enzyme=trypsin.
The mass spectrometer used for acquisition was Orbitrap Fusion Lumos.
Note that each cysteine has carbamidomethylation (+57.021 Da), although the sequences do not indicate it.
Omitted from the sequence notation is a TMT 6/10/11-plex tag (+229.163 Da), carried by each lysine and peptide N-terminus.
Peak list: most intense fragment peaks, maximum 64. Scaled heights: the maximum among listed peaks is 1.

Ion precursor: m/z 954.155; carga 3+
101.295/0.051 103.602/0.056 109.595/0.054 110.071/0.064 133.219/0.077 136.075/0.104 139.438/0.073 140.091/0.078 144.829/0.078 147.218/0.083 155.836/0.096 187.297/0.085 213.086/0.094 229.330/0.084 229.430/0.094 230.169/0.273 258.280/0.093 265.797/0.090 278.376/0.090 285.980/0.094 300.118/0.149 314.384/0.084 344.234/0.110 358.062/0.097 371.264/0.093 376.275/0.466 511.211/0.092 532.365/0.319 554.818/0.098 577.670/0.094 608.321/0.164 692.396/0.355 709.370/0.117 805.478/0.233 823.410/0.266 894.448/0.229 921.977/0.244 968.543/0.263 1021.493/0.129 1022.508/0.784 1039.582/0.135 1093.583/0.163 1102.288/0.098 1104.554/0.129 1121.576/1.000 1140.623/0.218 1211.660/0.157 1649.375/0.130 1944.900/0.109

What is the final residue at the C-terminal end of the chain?
It is lysine (K).

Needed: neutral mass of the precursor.
Mass (neutral) 2859.443 Da, computed as (m/z − 1.00728) × 3.

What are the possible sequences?
  TYNTNAQVPDSAGTATAYLCGVK (high, 99%)

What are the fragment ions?
136.075 is immonium Y, 213.086 is internal PD, 230.169 is tag ion, 300.118 is internal PDS, 376.275 is y1, 532.365 is y3, 608.321 is b3, 692.396 is y4, 709.370 is b4, 805.478 is y5, 823.410 is b5, 894.448 is b6, 968.543 is y6, 1022.508 is b7, 1039.582 is y7, 1093.583 is a8, 1104.554 is b8-NH3, 1121.576 is b8, 1140.623 is y8, 1211.660 is y9